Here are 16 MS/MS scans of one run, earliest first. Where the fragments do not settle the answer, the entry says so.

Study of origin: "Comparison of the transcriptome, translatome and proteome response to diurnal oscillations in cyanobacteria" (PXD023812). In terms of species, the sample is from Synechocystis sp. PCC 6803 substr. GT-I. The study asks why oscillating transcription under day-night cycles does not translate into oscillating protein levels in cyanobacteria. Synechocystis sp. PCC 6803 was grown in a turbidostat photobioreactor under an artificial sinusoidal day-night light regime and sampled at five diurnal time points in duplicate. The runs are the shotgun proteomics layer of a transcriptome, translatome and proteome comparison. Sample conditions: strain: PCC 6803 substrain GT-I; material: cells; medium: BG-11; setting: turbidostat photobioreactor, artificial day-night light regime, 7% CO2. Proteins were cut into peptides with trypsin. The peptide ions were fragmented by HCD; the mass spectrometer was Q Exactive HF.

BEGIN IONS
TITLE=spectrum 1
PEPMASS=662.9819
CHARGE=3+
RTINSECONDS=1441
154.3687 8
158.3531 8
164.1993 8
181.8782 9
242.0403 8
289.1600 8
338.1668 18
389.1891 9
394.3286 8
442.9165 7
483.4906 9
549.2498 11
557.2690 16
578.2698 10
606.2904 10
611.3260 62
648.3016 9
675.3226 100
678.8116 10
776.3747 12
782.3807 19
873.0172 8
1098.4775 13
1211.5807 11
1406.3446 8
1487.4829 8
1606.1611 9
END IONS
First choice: LGDRDPQSNN[+0.9840]LTPAAM[+15.9949]NR (45%) or LGDRDPQSN[+0.9840]NLTPAAM[+15.9949]NR (40%)
Protein match: Exopolyphosphatase (ppx, P74663); Organism: Synechocystis sp.
Ions assigned (best match):
289.1600: y2
338.1668: y6++
557.2690: b5
578.2698: y5
606.2904: b11++
611.3260: y6-CH4SO
648.3016: b12-NH3++
675.3226: y6
776.3747: y7
782.3807: b7
1098.4775: b10
1211.5807: b11

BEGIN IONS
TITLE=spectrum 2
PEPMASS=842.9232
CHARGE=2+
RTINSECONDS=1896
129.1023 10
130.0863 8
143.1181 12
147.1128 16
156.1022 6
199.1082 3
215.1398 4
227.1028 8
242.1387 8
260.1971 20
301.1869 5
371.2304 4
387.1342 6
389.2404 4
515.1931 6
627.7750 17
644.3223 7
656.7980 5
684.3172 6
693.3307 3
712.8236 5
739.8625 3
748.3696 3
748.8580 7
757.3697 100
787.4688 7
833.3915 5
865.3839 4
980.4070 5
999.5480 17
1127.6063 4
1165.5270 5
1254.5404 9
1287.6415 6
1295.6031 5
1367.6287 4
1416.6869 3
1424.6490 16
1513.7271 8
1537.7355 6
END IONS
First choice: GLPEC[+57.0215]QPDRLEEIK via the M+1 peak (99%)
Elemental formula: C71H118N20O25S; Explained intensity: 76%; Protein match: Glycine--tRNA ligase beta subunit (glyS, Q55690); Organism: Synechocystis sp.
Ions assigned:
129.1023: y1-H2O
130.0863: y1-NH3
143.1181: a2
147.1128: y1
199.1082: internal PE-CO
227.1028: internal PE
260.1971: y2
371.2304: y3-H2O
387.1342: internal PEC[+57.0215]
389.2404: y3
515.1931: internal PEC[+57.0215]Q
644.3223: y10++
712.8236: b12++
748.3696: y12-H2O++
748.8580: y12-NH3++
757.3697: y12++
787.4688: y6
999.5480: y8
1127.6063: y9
1287.6415: y10
1295.6031: b11
1416.6869: y11
1424.6490: b12
1513.7271: y12
1537.7355: b13

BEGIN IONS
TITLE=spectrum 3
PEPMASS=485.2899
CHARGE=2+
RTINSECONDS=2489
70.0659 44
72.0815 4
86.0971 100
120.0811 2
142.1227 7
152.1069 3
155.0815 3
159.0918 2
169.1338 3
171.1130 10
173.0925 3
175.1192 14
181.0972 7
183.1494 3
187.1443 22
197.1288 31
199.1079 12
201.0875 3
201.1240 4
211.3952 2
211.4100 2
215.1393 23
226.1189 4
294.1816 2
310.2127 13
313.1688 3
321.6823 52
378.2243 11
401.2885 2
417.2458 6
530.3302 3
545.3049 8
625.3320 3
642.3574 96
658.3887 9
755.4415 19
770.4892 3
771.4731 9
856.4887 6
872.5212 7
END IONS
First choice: PTIQQ[+0.9840]LIR (90%) or PTIQ[+0.9840]QLIR (5%)
These differ only in where the modification sits.
Elemental formula: C43H76N12O13; Explained intensity: 39%; Protein match: Small ribosomal subunit protein uS12 (rpsL, P74230); Organism: Synechocystis sp.
Ions assigned (best match):
70.0659: P immonium
86.0971: L/I immonium
171.1130: a2
175.1192: y1
181.0972: b2-H2O
199.1079: b2
294.1816: b3-H2O
401.2885: y3
530.3302: y4
658.3887: y5
771.4731: y6
872.5212: y7

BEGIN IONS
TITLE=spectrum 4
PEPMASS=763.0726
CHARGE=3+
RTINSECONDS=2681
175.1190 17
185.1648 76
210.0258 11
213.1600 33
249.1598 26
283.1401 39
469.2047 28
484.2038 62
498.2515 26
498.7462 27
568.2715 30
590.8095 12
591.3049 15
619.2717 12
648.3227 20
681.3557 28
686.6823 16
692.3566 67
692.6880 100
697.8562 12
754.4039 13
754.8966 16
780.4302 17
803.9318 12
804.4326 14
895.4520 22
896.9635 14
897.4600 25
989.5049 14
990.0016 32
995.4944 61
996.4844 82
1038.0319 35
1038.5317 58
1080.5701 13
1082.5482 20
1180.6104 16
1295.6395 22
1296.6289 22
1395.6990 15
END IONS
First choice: LVPGQGEVIVN[+0.9840]GKPGEIYFNR (99%)
Elemental formula: C104H163N27O31; Explained intensity: 67%; Protein match: Small ribosomal subunit protein uS9 (rpsI, P73293); Organism: Synechocystis sp.
Ions assigned:
175.1190: y1
185.1648: a2
213.1600: b2
283.1401: internal PGQ
469.2047: internal PGQGE
498.2515: y8++
568.2715: internal PGQGEV
590.8095: y10++
648.3227: y11++
681.3557: b7
692.3566: y19+++
692.6880: y19+++ isotope
697.8562: y12++
754.4039: y13++
780.4302: b8
803.9318: y14++
804.4326: y14++ isotope
896.9635: y16++
897.4600: y16++ isotope
989.5049: y18++
995.4944: y8
1038.0319: y19++
1038.5317: y19++ isotope
1180.6104: y10
1295.6395: y11

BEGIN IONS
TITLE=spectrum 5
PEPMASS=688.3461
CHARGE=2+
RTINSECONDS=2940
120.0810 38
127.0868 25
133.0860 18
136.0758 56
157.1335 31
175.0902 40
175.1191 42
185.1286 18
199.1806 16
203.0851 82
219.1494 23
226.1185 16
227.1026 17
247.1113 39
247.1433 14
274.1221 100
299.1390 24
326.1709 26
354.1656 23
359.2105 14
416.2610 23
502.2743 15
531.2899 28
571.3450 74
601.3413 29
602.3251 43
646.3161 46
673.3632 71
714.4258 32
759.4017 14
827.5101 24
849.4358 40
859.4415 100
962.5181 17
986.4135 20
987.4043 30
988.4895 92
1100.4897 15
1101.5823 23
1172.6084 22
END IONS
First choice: AMAIEWAADQIR via the M+1 peak (99%)
Elemental formula: C60H95N17O18S; Explained intensity: 49%; Protein match: Short-chain alcohol dehydrogenase family (slr2124, P73991); Organism: Synechocystis sp.
Ions assigned:
157.1335: internal AI-CO
175.0902: a2
175.1191: y1
185.1286: internal AI
203.0851: b2
274.1221: b3
416.2610: y3
531.2899: y4
602.3251: y5
673.3632: y6
859.4415: y7
988.4895: y8
1172.6084: y10

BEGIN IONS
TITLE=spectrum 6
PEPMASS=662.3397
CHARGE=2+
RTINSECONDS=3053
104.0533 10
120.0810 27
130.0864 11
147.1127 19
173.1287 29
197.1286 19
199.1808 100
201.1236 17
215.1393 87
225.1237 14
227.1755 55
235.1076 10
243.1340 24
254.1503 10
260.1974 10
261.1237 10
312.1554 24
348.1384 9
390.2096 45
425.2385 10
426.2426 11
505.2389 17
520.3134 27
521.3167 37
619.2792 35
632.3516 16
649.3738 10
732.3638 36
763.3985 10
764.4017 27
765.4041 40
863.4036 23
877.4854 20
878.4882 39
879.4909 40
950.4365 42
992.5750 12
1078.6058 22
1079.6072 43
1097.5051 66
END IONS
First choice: LIFSMLNN[+0.9840]SQR (98%)
Elemental formula: C57H94N16O18S; Explained intensity: 42%; Protein match: Twitching motility protein (pilT, P74463); Organism: Synechocystis sp.
Ions assigned:
104.0533: M immonium
120.0810: F immonium
199.1808: a2
227.1755: b2
235.1076: internal FS
390.2096: y3
505.2389: y4
619.2792: y5
732.3638: y6
863.4036: y7
950.4365: y8
1097.5051: y9

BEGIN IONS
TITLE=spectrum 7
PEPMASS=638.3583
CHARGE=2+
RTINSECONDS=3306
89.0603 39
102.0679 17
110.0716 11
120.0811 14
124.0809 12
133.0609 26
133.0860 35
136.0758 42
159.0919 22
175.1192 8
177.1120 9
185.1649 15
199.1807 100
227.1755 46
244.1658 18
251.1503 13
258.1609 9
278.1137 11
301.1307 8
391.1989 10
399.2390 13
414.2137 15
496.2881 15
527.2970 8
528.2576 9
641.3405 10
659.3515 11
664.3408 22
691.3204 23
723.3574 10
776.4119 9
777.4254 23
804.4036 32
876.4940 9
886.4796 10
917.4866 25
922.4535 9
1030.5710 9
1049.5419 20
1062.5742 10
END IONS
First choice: ILYNLYHILN (99%)
Elemental formula: C62H94N14O15; Explained intensity: 51%; Protein match: Probable ketoamine kinase slr1563 (slr1563, P74594); Organism: Synechocystis sp.
Ions assigned:
110.0716: H immonium
133.0609: y1
136.0758: Y immonium
199.1807: a2
227.1755: b2
251.1503: internal HI
278.1137: internal YN
301.1307: internal YH
391.1989: internal LYN
414.2137: internal LYH
496.2881: y4
527.2970: internal LYHI
528.2576: internal NLYH
659.3515: y5
886.4796: y7
917.4866: b7
1030.5710: b8
1049.5419: y8

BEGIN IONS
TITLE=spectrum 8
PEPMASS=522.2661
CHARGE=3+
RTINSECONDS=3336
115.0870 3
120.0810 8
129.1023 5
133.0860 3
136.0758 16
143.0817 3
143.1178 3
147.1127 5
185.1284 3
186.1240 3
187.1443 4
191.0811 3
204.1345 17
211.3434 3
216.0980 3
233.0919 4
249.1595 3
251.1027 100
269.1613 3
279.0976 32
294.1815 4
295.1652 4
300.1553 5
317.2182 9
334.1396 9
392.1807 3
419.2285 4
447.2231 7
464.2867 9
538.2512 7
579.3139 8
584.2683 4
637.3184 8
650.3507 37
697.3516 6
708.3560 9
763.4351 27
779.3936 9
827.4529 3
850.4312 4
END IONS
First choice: GGTVTADLAAAVN[+0.9840]EFK (95%)
Elemental formula: C68H109N17O25; Explained intensity: 18%; Protein match: Large ribosomal subunit protein uL1 (rplA, P36236); Organism: Synechocystis sp.
Ions assigned:
120.0810: F immonium
129.1023: y1-H2O
147.1127: y1
216.0980: b3
294.1815: y2
538.2512: y4
584.2683: b7-H2O
637.3184: y5
697.3516: b8-H2O
708.3560: y6
779.3936: y7
850.4312: y8

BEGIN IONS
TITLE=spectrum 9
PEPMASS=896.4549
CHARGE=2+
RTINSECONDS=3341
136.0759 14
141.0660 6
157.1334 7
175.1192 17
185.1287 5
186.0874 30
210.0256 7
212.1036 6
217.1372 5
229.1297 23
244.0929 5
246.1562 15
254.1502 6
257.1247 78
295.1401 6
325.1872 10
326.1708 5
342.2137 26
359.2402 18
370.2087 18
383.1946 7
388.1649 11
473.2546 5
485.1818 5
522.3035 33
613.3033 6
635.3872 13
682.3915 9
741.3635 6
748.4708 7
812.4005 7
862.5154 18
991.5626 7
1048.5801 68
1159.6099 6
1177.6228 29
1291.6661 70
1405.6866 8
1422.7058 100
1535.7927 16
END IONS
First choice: GGAAIMNEGENLLYLAR (99%)
Elemental formula: C77H126N22O25S; Explained intensity: 86%; Protein match: Photosystem I reaction center subunit II (psaD, P19569); Organism: Synechocystis sp.
Ions assigned:
136.0759: Y immonium
157.1334: internal AI-CO
175.1192: y1
185.1287: internal AI
186.0874: b3
229.1297: y2-NH3
244.0929: internal NE
246.1562: y2
257.1247: b4
342.2137: y3-NH3
359.2402: y3
370.2087: b5
522.3035: y4
635.3872: y5
748.4708: y6
862.5154: y7
991.5626: y8
1048.5801: y9
1159.6099: y10-H2O
1177.6228: y10
1291.6661: y11
1405.6866: y12-NH3
1422.7058: y12
1535.7927: y13

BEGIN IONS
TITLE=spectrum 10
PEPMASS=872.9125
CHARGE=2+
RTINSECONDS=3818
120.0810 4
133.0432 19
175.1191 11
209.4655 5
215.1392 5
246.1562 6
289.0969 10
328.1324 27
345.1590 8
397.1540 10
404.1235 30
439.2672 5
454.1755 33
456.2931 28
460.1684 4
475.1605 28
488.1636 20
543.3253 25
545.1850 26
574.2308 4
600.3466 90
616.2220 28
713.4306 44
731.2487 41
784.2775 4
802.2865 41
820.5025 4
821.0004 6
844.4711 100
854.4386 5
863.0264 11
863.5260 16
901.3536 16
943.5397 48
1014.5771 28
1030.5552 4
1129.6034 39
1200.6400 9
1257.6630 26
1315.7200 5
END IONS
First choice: C[+39.9949]IAC[+57.0215]GADAVMIGSPIAR (70%)
Ions assigned:
133.0432: C(cam) immonium
175.1191: y1
246.1562: y2
289.0969: internal AC[+57.0215]G
328.1324: b3
345.1590: internal IAC[+57.0215]
404.1235: internal C[+57.0215]GAD
439.2672: y4-NH3
456.2931: y4
460.1684: a4
488.1636: b4
543.3253: y5
545.1850: b5
600.3466: y6
616.2220: b6
713.4306: y7
731.2487: b7
784.2775: b8-H2O
802.2865: b8
844.4711: y8
901.3536: b9
943.5397: y9
1014.5771: y10
1129.6034: y11
1200.6400: y12
1257.6630: y13

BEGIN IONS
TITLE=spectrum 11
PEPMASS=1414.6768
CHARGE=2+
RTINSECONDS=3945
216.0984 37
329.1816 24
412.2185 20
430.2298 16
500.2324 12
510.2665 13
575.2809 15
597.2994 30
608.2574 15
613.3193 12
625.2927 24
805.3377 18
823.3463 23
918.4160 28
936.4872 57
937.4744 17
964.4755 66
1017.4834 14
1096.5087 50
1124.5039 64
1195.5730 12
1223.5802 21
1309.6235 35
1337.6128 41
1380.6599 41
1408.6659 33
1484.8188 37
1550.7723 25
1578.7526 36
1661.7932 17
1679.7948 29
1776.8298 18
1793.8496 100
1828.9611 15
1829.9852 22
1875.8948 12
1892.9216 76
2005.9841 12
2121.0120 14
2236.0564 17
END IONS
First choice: SQLTYDDIVNTGLANVC[+57.0215]PEIS[+27.9949]SFTR (50%) or SQLTYDDIVNT[+27.9949]GLANVC[+57.0215]PEISSFTR (25%)
These differ only in where the modification sits.
Ions assigned (best match):
216.0984: b2
329.1816: b3
412.2185: b4-H2O
430.2298: b4
510.2665: y4
575.2809: b5-H2O
625.2927: y5
805.3377: b7-H2O
823.3463: b7
918.4160: b8-H2O
964.4755: y8
1017.4834: b9-H2O
1124.5039: y9
1223.5802: y10
1337.6128: y11
1408.6659: y12
1578.7526: y14
1661.7932: y15-H2O
1679.7948: y15
1776.8298: y16-NH3
1793.8496: y16
1875.8948: y17-NH3
1892.9216: y17
2005.9841: y18
2121.0120: y19
2236.0564: y20

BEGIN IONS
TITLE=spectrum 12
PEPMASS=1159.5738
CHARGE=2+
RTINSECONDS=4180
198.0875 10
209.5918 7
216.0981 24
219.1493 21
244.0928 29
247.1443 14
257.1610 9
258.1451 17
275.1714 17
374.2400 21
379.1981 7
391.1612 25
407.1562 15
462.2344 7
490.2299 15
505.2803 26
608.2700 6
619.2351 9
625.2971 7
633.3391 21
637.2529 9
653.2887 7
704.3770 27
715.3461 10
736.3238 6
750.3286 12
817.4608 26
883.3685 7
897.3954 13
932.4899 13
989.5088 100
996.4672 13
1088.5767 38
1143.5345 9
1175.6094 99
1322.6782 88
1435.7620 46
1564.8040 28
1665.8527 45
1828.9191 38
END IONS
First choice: VFN[+0.9840]QYTELFSVGDLAQMVQK (90%) or VFNQ[+0.9840]YTELFSVGDLAQMVQK (5%)
These differ only in where the modification sits.
Elemental formula: C105H160N24O33S; Explained intensity: 90%; Protein match: Sulfolipid biosynthesis protein SqdB (sqdB, P73128); Organism: Synechocystis sp.
Ions assigned (best match):
216.0981: internal N[+0.9840]Q-CO
219.1493: a2
244.0928: internal N[+0.9840]Q
247.1443: b2
257.1610: y2-H2O
258.1451: y2-NH3
275.1714: y2
374.2400: y3
391.1612: internal FN[+0.9840]Q
407.1562: internal N[+0.9840]QY
462.2344: a4
490.2299: b4
505.2803: y4
625.2971: a5
633.3391: y5
653.2887: b5
704.3770: y6
736.3238: b6-H2O
817.4608: y7
932.4899: y8
989.5088: y9
996.4672: b8
1088.5767: y10
1143.5345: b9
1175.6094: y11
1322.6782: y12
1435.7620: y13
1564.8040: y14
1665.8527: y15
1828.9191: y16

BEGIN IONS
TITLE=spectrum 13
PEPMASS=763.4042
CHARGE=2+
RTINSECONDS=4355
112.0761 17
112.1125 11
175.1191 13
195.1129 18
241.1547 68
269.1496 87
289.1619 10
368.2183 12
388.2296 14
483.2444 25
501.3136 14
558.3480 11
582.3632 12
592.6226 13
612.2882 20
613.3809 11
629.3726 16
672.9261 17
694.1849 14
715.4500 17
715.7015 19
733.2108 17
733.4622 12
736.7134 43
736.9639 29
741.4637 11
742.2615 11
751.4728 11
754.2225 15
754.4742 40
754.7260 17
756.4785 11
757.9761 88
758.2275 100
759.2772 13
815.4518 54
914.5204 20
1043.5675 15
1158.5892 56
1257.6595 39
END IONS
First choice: [+26.0157]-ELVDEVWQIVNR (90%)
Explained intensity: 45%; Protein match: Carboxyl-terminal-processing protease (prc, P73458); Organism: Synechocystis sp.
Ions assigned:
175.1191: y1
241.1547: a2
269.1496: b2
289.1619: y2
368.2183: b3
388.2296: y3
483.2444: b4
501.3136: y4
612.2882: b5
629.3726: y5
815.4518: y6
914.5204: y7
1043.5675: y8
1158.5892: y9
1257.6595: y10

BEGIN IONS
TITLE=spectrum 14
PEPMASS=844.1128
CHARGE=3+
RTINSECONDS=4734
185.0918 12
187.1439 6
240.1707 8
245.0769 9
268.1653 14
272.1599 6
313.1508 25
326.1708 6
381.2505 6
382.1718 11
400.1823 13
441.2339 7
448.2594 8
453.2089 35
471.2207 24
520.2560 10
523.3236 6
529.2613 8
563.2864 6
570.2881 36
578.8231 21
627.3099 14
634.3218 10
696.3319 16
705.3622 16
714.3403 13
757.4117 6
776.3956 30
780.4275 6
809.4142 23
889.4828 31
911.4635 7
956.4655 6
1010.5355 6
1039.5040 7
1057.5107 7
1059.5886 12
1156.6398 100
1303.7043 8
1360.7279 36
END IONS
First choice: [+26.0157]-SAQSAVGSIETIGFPGILAAADAMVK (90%)
Explained intensity: 88%; Protein match: Carboxysome shell protein CcmK4 (ccmK4, P73407); Organism: Synechocystis sp.
Ions assigned:
185.0918: b2
268.1653: internal PGI
272.1599: internal TIG
313.1508: b3
381.2505: internal PGIL
382.1718: b4-H2O
400.1823: b4
448.2594: y4
453.2089: b5-H2O
471.2207: b5
523.3236: internal PGILAA
563.2864: y5
570.2881: b6
578.8231: y12++
627.3099: b7
634.3218: y6
696.3319: b8-H2O
705.3622: y7
714.3403: b8
776.3956: y8
809.4142: b9-H2O
889.4828: y9
956.4655: b10
1039.5040: b11-H2O
1057.5107: b11
1059.5886: y11
1156.6398: y12
1303.7043: y13
1360.7279: y14

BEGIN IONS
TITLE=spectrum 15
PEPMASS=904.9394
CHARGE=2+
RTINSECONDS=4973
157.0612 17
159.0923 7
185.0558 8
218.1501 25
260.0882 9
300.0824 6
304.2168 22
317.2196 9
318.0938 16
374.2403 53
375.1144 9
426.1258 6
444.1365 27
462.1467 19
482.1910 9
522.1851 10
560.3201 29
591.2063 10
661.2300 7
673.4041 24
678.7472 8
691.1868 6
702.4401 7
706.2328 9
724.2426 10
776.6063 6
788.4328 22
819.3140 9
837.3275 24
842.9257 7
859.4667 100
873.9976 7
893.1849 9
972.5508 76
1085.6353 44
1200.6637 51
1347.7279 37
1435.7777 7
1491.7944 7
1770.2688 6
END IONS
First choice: N[+0.9840]SDGSFDLIADLWGVAK (99%)
Elemental formula: C81H121N19O28; Explained intensity: 83%; Protein match: Slr0376 protein (slr0376, Q55590); Organism: Synechocystis sp.
Ions assigned:
159.0923: W immonium
185.0558: b2-H2O
218.1501: y2
260.0882: internal SDG
300.0824: b3-H2O
317.2196: y3
318.0938: b3
374.2403: y4
375.1144: b4
444.1365: b5-H2O
462.1467: b5
560.3201: y5
591.2063: b6-H2O
673.4041: y6
706.2328: b7-H2O
724.2426: b7
788.4328: y7
819.3140: b8-H2O
837.3275: b8
859.4667: y8
972.5508: y9
1085.6353: y10
1200.6637: y11
1347.7279: y12
1491.7944: y14

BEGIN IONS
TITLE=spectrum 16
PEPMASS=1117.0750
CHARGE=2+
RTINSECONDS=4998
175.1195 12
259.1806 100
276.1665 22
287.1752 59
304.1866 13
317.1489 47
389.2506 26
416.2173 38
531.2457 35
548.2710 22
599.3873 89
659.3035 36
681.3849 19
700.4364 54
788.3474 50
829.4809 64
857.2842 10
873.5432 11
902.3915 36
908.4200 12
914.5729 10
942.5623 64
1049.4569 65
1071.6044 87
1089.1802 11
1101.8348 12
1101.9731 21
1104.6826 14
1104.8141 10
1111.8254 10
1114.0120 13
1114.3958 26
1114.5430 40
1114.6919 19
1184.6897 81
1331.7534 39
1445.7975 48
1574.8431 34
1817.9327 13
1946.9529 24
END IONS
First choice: [+26.0157]-FLEDQENFLEIETPILTR (90%)
Explained intensity: 77%; Protein match: Aspartate--tRNA(Asp/Asn) ligase (aspS, P73851); Organism: Synechocystis sp.
Ions assigned:
175.1195: y1
259.1806: a2
276.1665: y2
287.1752: b2
389.2506: y3
416.2173: b3
531.2457: b4
599.3873: y5
659.3035: b5
700.4364: y6
788.3474: b6
829.4809: y7
902.3915: b7
942.5623: y8
1049.4569: b8
1071.6044: y9
1184.6897: y10
1331.7534: y11
1445.7975: y12
1574.8431: y13
1817.9327: y15
1946.9529: y16